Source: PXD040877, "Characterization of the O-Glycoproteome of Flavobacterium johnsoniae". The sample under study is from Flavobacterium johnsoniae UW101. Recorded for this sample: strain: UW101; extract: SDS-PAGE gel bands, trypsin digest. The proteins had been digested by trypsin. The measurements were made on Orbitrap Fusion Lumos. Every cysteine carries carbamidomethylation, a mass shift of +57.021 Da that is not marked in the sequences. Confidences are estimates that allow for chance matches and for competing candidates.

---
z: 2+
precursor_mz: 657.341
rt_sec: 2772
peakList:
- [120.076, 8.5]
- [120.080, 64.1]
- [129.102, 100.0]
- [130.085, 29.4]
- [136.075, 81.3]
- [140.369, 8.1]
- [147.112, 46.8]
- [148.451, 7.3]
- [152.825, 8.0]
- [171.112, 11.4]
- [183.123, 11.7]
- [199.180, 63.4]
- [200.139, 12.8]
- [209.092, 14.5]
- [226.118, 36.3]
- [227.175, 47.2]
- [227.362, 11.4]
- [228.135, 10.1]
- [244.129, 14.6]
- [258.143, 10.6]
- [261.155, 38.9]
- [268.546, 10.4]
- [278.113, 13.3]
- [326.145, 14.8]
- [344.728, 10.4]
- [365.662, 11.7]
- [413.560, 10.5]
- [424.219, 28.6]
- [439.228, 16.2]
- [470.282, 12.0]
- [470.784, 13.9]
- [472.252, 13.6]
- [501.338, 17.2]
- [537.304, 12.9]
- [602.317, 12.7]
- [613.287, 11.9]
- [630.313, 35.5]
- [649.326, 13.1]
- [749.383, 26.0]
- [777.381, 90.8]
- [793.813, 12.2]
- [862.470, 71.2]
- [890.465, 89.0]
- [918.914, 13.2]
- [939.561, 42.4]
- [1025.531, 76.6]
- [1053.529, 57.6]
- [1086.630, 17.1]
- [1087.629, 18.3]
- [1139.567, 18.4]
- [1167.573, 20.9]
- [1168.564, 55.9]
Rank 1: [Delta:H(2)C(2)]-RFNWFLYNK [low]
Fragment matches:
ion	m/z
y1	147.112
y2	261.155
y3	424.219
y4	537.304
b1	183.123
b4	630.313
b5	777.381
b6	890.465
b7	1053.529
b8	1167.573
y1-H2O	129.102
y1-NH3	130.085
y2-NH3	244.129
b4-NH3	613.287
a4	602.317
a5	749.383
a6	862.470
a7	1025.531
int. YN	278.113
imm(F)	120.080
imm(Y)	136.075